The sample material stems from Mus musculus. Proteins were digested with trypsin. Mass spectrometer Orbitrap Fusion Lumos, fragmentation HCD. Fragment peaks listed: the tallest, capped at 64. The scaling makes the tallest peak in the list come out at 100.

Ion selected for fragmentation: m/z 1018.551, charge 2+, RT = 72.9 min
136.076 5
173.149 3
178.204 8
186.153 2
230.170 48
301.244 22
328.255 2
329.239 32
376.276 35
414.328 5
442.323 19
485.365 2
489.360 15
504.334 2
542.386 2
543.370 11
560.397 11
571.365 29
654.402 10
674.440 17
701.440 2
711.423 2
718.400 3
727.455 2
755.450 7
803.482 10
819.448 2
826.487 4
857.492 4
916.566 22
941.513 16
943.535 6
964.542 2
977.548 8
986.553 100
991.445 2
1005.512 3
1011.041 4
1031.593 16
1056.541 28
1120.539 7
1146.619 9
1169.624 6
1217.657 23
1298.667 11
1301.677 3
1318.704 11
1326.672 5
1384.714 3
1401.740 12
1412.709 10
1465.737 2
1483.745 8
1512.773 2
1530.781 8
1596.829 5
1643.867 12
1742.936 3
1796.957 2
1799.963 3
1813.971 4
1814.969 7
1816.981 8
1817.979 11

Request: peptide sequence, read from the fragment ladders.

Given a precursor m/z of 1018.551 and a charge of 2+, the neutral mass equals 2035.087 Da.

y-ion series, C-terminus onward, starting at 19.018 (water plus a proton):
y1 376.276: +357.258 = K(+229.16)
y2 489.360: +113.084 = L/I
y3 560.397: +71.037 = A
y4 674.440: +114.043 = N
y5 803.482: +129.042 = E
y6 916.566: +113.084 = L/I
y7 1031.593: +115.027 = D
y8 1146.619: +115.026 = D
y9 1217.657: +71.038 = A
y10 1318.704: +101.047 = T
y11 1465.737: +147.033 = M(+15.99)
From the last y ion to the whole peptide (MH+): 570.36 = an unassigned stretch

Take a proton (1.007) as the start and read the b series from the N-terminus:
b1 329.239: +328.232 = V with the terminal +229.16
b2 442.323: +113.084 = L/I
b3 571.365: +129.042 = E
b4 718.400: +147.035 = M(+15.99)
b5 819.448: +101.048 = T
b ion 1005.512: +186.064 = a gap (could be W, or A + D, or E + G, in either order)
b ion 1120.539: +115.027 = D

The peptide (tmt)-VLEM(ox)TADDLENALK(tmt) is the match, with a theoretical mass of 2035.091 Da. The steps do not tell L from I, so the letters chosen there are not shown by the ladders.

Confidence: 99%
Assignments: 230.17 = cleaved tag; 301.24 = a1; 329.24 = b1; 376.28 = y1; 414.33 = a2; 442.32 = b2; 489.36 = y2; 542.39 = y3-H2O; 543.37 = a3; 560.40 = y3; 571.37 = b3; 654.40 = b4-CH4SO; 674.44 = y4; 718.40 = b4; 755.45 = b5-CH4SO; 803.48 = y5; 819.45 = b5; 826.49 = b6-CH4SO; 916.57 = y6; 941.51 = b7-CH4SO; 986.55 = precursor-CH4SO++; 1005.51 = b7; 1031.59 = y7; 1056.54 = b8-CH4SO; 1120.54 = b8; 1146.62 = y8; 1169.62 = b9-CH4SO; 1217.66 = y9; 1298.67 = b10-CH4SO; 1301.68 = y10-NH3; 1318.70 = y10; 1401.74 = y11-CH4SO; 1412.71 = b11-CH4SO; 1465.74 = y11; 1483.75 = b12-CH4SO; 1530.78 = y12-CH4SO; 1596.83 = b13-CH4SO; 1643.87 = y13-CH4SO